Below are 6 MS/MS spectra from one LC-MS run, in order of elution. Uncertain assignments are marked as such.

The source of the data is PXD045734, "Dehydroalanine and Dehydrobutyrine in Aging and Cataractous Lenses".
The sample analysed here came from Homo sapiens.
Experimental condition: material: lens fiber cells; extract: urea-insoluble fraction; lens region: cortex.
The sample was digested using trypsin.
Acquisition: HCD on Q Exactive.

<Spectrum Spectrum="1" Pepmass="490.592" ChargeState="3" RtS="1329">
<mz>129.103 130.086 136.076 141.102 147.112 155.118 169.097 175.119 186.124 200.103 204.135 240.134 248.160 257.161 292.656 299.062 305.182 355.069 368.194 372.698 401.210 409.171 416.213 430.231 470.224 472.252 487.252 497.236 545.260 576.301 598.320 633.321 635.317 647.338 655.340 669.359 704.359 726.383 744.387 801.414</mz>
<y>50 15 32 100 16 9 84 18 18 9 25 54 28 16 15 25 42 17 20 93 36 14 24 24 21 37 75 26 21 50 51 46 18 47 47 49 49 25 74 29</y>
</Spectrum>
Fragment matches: 129.10 y1-H2O, 130.09 y1-NH3, 147.11 y1, 186.12 b1, 240.13 int. APA, 248.16 y2, 292.66 b5^2+, 368.19 int. PAAQ, 372.70 y7^2+, 416.21 b3, 470.22 b4-NH3, 487.25 b4, 497.24 int. PAAQE, 576.30 y5, 647.34 y6, 655.34 b6, 726.38 b7, 744.39 y7
Assignment: [Carbamidomethyl]-KTEAPAAPAAQETK
Match confidence: 0.35
Alternatives: K[Carbamidomethyl]TEAPAAPAAQETK (prob. 0.30)
Too few site-determining ions to place the modification firmly.

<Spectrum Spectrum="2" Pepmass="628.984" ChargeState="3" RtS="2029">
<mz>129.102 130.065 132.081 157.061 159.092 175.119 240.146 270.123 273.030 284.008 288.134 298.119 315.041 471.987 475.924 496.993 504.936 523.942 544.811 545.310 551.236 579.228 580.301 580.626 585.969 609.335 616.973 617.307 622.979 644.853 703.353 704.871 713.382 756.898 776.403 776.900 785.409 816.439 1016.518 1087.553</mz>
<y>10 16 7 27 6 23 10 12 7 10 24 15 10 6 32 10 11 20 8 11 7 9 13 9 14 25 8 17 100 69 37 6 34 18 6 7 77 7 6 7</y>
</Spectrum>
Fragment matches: 159.09 W immonium, 175.12 y1, 288.13 a2, 298.12 b2-H2O, 504.94 y13^3+, 523.94 y14^3+, 544.81 y9^2+, 545.31 y9^2+ 13C, 579.23 b5-H2O, 585.97 y15^3+, 609.34 y10^2+, 622.98 precursor-H2O^3+, 644.85 y11^2+, 704.87 y12-NH3^2+, 713.38 y12^2+, 756.90 y13^2+, 776.40 y14-H2O^2+, 776.90 y14-NH3^2+, 785.41 y14^2+
Assignment: EWGSHAQ[Deamidated]TSQIQSIRR
Match confidence: 0.45
Alternatives: EWGSHAQTSQIQ[Deamidated]SIRR (prob. 0.20); EWGSHAQTSQ[Deamidated]IQSIRR (prob. 0.20)
Too few site-determining ions to place the modification firmly.
Species: Homo sapiens

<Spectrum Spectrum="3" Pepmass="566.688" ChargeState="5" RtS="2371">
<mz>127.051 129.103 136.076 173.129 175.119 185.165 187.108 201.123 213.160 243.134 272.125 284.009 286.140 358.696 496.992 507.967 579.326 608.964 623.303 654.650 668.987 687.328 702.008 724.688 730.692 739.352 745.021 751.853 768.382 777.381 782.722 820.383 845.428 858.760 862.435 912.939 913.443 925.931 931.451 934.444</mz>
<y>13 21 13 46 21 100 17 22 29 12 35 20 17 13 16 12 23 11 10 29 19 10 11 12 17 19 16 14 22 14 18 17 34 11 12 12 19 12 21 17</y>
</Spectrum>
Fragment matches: 173.13 int. IS-CO, 175.12 y1, 185.17 a2, 201.12 int. IS, 213.16 b2, 243.13 int. IE, 272.13 int. GDV, 286.14 int. LGD, 358.70 y6^2+, 579.33 y5, 623.30 y15^3+, 668.99 y16^3+, 687.33 y11^2+, 702.01 y17^3+, 745.02 y18^3+, 751.85 y12^2+, 782.72 y19^3+, 820.38 y13^2+, 845.43 y7, 925.93 y15-NH3^2+, 934.44 y15^2+
Assignment: VLGDVIEVHGK[Carbamyl]HEERQDEHGFISR
Match confidence: 0.80

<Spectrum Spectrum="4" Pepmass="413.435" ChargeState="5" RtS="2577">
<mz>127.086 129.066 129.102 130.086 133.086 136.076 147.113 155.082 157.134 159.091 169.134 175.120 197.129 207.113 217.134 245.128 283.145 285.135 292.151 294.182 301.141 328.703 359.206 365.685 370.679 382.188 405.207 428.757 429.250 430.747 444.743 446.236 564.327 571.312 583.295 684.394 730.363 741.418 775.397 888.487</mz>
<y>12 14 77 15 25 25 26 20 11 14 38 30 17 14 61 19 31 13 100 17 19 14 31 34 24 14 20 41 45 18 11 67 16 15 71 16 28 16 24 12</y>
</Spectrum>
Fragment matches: 129.10 y1-H2O, 130.09 y1-NH3, 147.11 y1, 157.13 a2, 294.18 y2, 444.74 b8^2+, 571.31 b5, 684.39 b6, 888.49 b8
Assignment: IAKEEIFGPVQQIMK[Carbamidomethyl]FK
Match confidence: 0.25
Alternatives: IAKEEIFGPVQQIM[Carbamidomethyl]KFK (prob. 0.10)
Too few site-determining ions to place the modification firmly.

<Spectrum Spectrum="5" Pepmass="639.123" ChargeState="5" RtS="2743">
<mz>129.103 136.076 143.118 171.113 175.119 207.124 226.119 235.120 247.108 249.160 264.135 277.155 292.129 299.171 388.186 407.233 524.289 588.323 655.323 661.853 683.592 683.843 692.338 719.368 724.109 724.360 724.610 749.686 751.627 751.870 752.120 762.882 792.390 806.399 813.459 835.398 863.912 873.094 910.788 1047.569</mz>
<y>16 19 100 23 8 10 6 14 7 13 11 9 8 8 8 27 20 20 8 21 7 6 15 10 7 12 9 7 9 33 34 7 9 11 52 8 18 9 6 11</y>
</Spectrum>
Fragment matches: 136.08 Y immonium, 143.12 a2, 171.11 b2, 175.12 y1, 207.12 int. PH-CO, 226.12 int. PQ, 235.12 int. PH, 249.16 int. YL-CO, 264.14 int. QY-CO, 277.16 int. YL, 292.13 int. QY, 299.17 b3, 407.23 y7^2+, 524.29 y9^2+, 588.32 y11^2+, 661.85 y12^2+, 719.37 y13^2+, 762.88 y14^2+, 792.39 y21^3+, 806.40 y15^2+, 813.46 y7, 835.40 y22^3+, 863.91 y16^2+, 873.09 y23^3+, 910.79 y24^3+, 1047.57 y9
Assignment: GLQYLLEK[Carbamidomethyl]GDYKDSSDFGAPHPQVQSVR
Match confidence: 0.20
Alternatives: GLQYLLEKGDYK[Carbamidomethyl]DSSDFGAPHPQVQSVR (prob. 0.20); GLQYLLEKGD[Carbamidomethyl]YKDSSDFGAPHPQVQSVR (prob. 0.15); GLQYLLE[Carbamidomethyl]KGDYKDSSDFGAPHPQVQSVR (prob. 0.10)
Too few site-determining ions to place the modification firmly.

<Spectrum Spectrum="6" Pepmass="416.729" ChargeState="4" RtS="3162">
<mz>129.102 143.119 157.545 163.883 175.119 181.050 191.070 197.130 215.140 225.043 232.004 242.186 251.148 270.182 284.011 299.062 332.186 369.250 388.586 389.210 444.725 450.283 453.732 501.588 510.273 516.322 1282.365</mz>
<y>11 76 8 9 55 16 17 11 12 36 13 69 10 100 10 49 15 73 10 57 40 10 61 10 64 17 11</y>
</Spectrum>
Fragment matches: 143.12 a1, 175.12 y1, 242.19 a2, 270.18 b2, 332.19 y5^2+, 369.25 b3, 389.21 y6^2+, 444.73 y7-H2O^2+, 453.73 y7^2+, 510.27 y8^2+, 516.32 b4
Assignment: [Carbamidomethyl]-LVVFELENFQGRR
Match confidence: 0.75